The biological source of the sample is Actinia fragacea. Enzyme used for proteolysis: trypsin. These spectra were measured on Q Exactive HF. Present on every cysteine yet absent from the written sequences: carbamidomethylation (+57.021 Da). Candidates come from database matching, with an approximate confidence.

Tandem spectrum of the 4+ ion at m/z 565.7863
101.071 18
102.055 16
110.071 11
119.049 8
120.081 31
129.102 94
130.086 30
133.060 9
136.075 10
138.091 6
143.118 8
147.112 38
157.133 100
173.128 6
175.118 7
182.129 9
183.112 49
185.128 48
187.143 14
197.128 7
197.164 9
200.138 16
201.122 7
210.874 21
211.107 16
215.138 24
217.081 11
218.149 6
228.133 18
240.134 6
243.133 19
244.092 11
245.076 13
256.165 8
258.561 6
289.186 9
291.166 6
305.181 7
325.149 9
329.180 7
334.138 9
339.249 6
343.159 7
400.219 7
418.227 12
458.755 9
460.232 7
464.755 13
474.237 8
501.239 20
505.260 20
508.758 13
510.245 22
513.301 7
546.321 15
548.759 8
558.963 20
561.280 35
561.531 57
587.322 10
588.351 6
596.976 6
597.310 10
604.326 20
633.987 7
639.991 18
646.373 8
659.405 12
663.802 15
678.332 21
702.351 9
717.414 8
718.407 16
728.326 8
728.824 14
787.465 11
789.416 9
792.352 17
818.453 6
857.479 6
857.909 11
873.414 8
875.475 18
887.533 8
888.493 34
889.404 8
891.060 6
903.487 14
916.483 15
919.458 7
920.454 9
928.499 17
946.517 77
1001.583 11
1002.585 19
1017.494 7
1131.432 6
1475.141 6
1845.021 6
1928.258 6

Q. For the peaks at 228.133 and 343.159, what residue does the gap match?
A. Difference 115.026, in line with aspartate (D) (residue mass 115.027).

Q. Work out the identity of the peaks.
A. y1 (147.112) | y2 (218.149) | y3 (289.186) | y4 (418.227) | y5 (546.321) | y6 (659.405) | y7 (787.465) | y8++ (458.755) | y13++ (789.416) | y14+++ (558.963) | y15+++ (596.976) | y16+++ (639.991) | y17+++ (678.332) | b2 (228.133) | b3 (343.159) | b14++ (857.909) | y1-H2O (129.102) | y1-NH3 (130.086) | y2-NH3 (201.122) | y4-H2O (400.219) | y12-H2O++ (702.351) | b2-NH3 (211.107) | b3-H2O (325.149) | b9-H2O++ (548.759) | b11-H2O++ (663.802) | b12-H2O++ (728.326) | b12-NH3++ (728.824) | b13-H2O++ (792.352) | a1 (101.071) | a2 (200.138) | parent-H2O++++ (561.280) | parent-NH3++++ (561.531) | int KEA (329.180) | Imm-E (102.055) | Imm-F (120.081) | y15+++ 13C (597.310)

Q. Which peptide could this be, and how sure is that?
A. QVDENPRQFTEEQLKEAAK - almost certain, 99%